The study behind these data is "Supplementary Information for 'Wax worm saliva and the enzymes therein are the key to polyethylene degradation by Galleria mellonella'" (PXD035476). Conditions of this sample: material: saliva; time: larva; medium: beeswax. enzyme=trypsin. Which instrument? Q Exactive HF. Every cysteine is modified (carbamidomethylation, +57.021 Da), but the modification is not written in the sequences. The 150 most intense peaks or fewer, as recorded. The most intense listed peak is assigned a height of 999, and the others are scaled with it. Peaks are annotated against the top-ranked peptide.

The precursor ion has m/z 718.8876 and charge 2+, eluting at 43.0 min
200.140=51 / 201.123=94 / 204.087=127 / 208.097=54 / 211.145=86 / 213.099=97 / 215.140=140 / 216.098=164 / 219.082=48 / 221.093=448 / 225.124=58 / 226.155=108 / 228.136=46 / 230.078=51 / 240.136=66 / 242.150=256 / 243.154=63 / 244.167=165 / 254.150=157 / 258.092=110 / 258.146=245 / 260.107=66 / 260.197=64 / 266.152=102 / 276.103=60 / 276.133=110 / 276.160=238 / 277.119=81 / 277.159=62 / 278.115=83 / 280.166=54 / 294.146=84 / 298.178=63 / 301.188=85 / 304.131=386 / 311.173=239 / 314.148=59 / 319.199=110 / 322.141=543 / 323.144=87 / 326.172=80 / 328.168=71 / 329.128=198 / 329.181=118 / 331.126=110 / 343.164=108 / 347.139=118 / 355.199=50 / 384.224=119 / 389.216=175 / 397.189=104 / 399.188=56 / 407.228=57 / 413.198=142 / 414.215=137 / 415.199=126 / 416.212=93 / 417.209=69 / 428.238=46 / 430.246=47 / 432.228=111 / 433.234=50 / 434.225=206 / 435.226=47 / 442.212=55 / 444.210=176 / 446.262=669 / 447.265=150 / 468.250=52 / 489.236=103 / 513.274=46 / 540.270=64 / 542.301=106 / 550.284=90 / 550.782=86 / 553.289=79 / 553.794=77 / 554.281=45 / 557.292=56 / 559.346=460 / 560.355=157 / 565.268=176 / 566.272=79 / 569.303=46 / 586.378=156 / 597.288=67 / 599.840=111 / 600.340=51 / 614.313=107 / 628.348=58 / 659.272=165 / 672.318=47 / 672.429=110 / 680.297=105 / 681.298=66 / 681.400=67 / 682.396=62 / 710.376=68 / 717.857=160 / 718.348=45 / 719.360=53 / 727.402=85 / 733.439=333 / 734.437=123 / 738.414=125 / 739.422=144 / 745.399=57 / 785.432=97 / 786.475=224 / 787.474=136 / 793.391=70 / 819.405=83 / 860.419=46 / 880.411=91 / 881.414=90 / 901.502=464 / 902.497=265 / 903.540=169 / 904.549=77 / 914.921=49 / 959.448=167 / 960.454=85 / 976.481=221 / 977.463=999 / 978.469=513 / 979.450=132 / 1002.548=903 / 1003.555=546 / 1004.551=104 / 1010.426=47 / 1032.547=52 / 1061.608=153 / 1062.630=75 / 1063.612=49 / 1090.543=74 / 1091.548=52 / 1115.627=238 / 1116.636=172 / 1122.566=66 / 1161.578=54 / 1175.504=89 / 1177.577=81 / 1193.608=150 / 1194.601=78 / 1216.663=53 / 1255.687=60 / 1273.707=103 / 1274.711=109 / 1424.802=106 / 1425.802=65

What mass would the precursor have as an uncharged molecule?
In daltons, 1435.761, from (m/z − 1.00728) × 2.

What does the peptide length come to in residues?
Peptide length = 13 residues.

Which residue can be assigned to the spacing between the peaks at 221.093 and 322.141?
A difference of 101.048 is observed; it matches threonine (T), residue mass 101.048.

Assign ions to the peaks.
{"276.160": "y2+ +EK", "446.262": "y4+ +GI", "559.346": "y5+ +I", "672.429": "y6+ +I", "786.475": "y7+ +N", "901.502": "y8+ +D", "1002.548": "y9+ +T", "1115.627": "y10+ +L", "1273.707": "y12+ +GT", "221.093": "b2+ +YG", "322.141": "b3+ +T", "258.146": "y2-H2O+", "599.840": "y11-H2O++", "1255.687": "y12-H2O+", "628.348": "y12-H2O++", "304.131": "b3-H2O+", "860.419": "b8-H2O+", "294.146": "a3+", "710.376": "p-NH3++", "331.126": "internal-TDN", "343.164": "internal-DNI", "444.210": "internal-LTDN", "323.144": "b3+ isotope", "447.265": "y4+ isotope", "560.355": "y5+ isotope", "600.340": "y11-H2O++ isotope", "787.474": "y7+ isotope", "902.497": "y8+ isotope", "1003.555": "y9+ isotope", "1004.551": "y9+ 2nd isotope", "1116.636": "y10+ isotope", "1274.711": "y12+ isotope"}

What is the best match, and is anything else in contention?
YGTLTDNIIGIEK (0.99)

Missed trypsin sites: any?
Missed sites: 0.

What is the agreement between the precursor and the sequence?
The mass error is +3.3 ppm, as the calculated m/z is 718.8852.